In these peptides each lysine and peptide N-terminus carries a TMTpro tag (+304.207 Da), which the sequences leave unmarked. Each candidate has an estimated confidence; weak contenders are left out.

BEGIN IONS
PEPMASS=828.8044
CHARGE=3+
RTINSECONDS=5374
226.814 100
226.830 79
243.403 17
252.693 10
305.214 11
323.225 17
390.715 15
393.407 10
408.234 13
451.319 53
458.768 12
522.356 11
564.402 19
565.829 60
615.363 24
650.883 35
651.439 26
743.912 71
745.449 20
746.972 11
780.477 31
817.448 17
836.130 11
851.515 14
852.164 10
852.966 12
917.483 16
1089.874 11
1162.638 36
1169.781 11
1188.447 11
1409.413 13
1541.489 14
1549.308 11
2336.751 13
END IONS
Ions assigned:
m/z 451.32: y1
m/z 564.40: y2
m/z 651.44: y3
m/z 780.48: y4
m/z 851.52: y5
m/z 565.83: b4++
m/z 615.36: b5++
m/z 650.88: b6++
m/z 743.91: b8++
m/z 817.45: b9++
m/z 852.97: b10++
m/z 917.48: b11++
m/z 305.21: whole tag
Candidate peptides: {"KMFDVAADFAESLK": "99%"}
Precursor mass error: -0.1 ppm
Intensity explained: 46%
Species: Bdellovibrio bacteriovorus
Measured neutral mass: 2483.391 Da
Order taken from the database: K1-D4, A7-D8

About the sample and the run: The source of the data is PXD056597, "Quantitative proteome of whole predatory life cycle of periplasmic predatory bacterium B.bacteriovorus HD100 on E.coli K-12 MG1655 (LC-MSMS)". Species sampled: Bdellovibrio bacteriovorus HD100. Experimental condition: strain: HD100 and K-12 MG1655; material: cell pellet; genotype: wild type; medium: Ca/HEPES buffer. The peptides result from digestion with trypsin. Run on Orbitrap Fusion Lumos.